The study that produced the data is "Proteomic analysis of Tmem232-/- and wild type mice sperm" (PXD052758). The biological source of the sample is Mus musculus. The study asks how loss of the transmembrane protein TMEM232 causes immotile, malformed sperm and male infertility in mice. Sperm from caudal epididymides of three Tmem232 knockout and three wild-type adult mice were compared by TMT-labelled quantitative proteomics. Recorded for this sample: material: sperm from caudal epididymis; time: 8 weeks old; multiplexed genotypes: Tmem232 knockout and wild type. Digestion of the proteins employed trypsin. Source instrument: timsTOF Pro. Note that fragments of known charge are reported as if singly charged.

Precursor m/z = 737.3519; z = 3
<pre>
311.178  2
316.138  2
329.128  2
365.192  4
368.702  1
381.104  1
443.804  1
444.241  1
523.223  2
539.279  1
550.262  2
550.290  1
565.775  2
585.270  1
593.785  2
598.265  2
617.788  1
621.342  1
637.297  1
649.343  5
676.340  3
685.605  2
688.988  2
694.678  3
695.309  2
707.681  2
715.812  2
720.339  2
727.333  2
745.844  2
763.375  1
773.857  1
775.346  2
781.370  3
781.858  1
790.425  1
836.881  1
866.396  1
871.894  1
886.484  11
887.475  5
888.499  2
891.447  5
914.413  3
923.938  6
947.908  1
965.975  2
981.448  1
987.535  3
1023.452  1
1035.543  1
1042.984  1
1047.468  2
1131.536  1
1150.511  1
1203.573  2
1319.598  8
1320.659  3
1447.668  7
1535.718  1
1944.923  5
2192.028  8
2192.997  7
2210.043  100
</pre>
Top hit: GAHVNAVNQN(deam)GC(cam)TPLHYAASK
Estimated confidence: fairly high, 95%
Lower-ranked matches: none
Intensity explained: 65%
Bonds covered: 10 of 20
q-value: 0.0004
Protein match: 26S proteasome non-ATPase regulatory subunit 10 (Psmd10, Q9Z2X2)
Protein's organism: Mus musculus
Residues the ladder does not order: G1-H3, A6-V7, N10-C12, P14-L15, Y17-K21
Peak assignments: 539.28 (y5), 676.34 (y6), 886.48 (y8), 987.54 (y9), 1319.60 (y12), 1447.67 (y13), 781.37 (y14(2+)), 866.40 (y16(2+)), 1944.92 (y18), 365.19 (b4), 649.34 (b7), 763.38 (b8), 891.45 (b9), 565.78 (y10-NH3(2+)), 593.79 (y11-H2O(2+)), 715.81 (y13-NH3(2+)), 914.41 (y17-H2O(2+)), 1023.45 (b20-H2O(2+)), 621.34 (a7), 2210.04 (p)